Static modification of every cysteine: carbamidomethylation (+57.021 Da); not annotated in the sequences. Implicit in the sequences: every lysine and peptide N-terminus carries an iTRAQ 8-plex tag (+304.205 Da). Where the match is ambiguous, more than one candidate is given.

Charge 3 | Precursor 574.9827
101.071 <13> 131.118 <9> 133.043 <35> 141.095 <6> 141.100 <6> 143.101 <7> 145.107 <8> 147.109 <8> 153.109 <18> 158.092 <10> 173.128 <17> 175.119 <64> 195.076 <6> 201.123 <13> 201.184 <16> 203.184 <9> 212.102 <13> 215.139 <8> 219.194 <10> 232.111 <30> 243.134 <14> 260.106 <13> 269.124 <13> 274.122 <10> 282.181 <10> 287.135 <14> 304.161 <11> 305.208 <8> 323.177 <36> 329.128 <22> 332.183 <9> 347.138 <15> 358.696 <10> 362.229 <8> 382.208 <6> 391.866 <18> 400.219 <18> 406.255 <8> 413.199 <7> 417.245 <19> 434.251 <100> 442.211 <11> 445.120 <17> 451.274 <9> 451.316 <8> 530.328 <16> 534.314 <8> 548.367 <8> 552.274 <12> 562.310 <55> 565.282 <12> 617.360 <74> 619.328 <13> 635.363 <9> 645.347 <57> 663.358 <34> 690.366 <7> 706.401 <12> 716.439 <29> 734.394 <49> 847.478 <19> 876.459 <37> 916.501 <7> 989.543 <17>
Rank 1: EQTALCVSILER - 0.99
Molecular formula: C66[13C]7H127N20[15N]O24S | Mass error: -1.5 ppm | Intensity explained: 69% | Backbone bonds with an ion: 10 of 11 | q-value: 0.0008 | Protein: 26S proteasome non-ATPase regulatory subunit 5 (Psmd5, G3V8G2) | Location: 59-70 | Precursor neutral mass: 1721.926 Da
Ions assigned: immonium Q 101.071; immonium C(cam) 133.043; y1-NH3 158.092; int. SI-CO 173.128; y1 175.119; int. SI 201.123; int. LE-CO 215.139; int. CV-CO 232.111; int. LE 243.134; int. CV 260.106; int. LC 274.122; y2-NH3 287.135; y2 304.161; tag ion 305.208; int. CVS-H2O 329.128; int. CVS 347.138; y3-NH3 400.219; a1 406.255; y3 417.245; b1 434.251; y4 530.328; a2 534.314; b2 562.310; y5 617.360; a3 635.363; y11²⁺ 645.347; b3 663.358; a4 706.401; b4 734.394; b5 847.478; y7 876.459; y8 989.543

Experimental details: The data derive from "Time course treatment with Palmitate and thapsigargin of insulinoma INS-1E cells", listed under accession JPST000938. Species of origin: Rattus rattus. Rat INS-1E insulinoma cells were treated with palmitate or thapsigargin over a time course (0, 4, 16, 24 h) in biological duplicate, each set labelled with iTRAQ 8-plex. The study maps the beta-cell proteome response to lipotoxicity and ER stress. Recorded for this sample: material: INS-1E insulinoma cells; strain: INS-1E. The sample was digested using trypsin. Measured on LTQ Orbitrap Velos (HCD).